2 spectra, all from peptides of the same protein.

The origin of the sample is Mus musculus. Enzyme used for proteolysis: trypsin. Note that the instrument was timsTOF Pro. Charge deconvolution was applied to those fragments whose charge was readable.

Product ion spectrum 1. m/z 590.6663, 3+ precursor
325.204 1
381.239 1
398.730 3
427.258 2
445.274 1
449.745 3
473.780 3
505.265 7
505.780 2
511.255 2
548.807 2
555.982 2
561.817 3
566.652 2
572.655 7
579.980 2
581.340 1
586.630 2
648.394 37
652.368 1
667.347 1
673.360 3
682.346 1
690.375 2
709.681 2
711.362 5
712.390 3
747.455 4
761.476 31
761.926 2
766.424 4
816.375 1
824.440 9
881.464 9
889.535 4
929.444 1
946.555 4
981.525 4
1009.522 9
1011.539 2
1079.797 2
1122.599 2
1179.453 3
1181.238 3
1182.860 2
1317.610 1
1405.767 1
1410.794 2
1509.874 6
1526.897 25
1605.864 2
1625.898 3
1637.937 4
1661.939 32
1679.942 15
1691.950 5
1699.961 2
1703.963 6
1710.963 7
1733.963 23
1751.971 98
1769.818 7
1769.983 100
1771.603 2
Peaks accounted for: 648.39 y5 | 761.48 y6 +L | 381.24 y6^2 | 889.54 y7 +Q | 445.27 y7^2 | 946.56 y8 +G | 473.78 y8^2 | 1526.90 y13 | 711.36 b6 | 824.44 b7 +L | 881.46 b8 +G | 1009.52 b9 +Q | 505.27 b9^2 | 1122.60 b10 +L | 561.82 b10^2 | 712.39 b12^2 +SK[+86.0368] | 761.93 b13^2 +V | 1410.79 y12-17 | 1509.87 y13-17 | 1405.77 b12-18 | 1605.86 b14-18 | 981.53 a9 | 1769.98 precursor | 511.26 internal PDLGQ
Ranked matches:
#1 GWVRPDLGQLSK[+86.0368]VTK [strong]

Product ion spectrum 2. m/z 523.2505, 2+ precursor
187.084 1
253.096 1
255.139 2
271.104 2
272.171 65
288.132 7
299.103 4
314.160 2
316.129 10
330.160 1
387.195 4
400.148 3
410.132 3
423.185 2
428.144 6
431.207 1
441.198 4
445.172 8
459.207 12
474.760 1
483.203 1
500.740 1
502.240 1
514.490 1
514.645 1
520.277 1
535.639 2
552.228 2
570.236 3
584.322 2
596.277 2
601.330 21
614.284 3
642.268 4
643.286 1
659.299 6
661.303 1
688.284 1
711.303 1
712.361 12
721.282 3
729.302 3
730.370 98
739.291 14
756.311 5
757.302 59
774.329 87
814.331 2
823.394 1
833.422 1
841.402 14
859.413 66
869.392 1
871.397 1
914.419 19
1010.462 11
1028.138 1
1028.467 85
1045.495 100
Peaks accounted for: 272.17 y2 +PR | 387.20 y3 +D | 601.33 y4 +K[+86.0368] | 730.37 y5 +E | 859.41 y6 +E | 316.13 b2 +WE | 445.17 b3 +E | 659.30 b4 +K[+86.0368] | 774.33 b5 +D | 712.36 y5-18 | 841.40 y6-18 | 642.27 b4-17 | 756.31 b5-18 | 757.30 b5-17 | 288.13 a2 | 1045.50 precursor | 441.20 internal EK[+86.0368]D-18 | 459.21 internal EK[+86.0368]D
Ranked matches:
#1 WEEK[+86.0368]DPR [strong]

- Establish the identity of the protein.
  NADH dehydrogenase [ubiquinone] 1 alpha subcomplex subunit 8 (Ndufa8, Q9DCJ5).

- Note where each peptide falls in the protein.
  WEEKDPR (48-54), GWVRPDLGQLSKVTK (116-130).

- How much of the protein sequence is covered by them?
  22 of 172 amino acid residues (13%).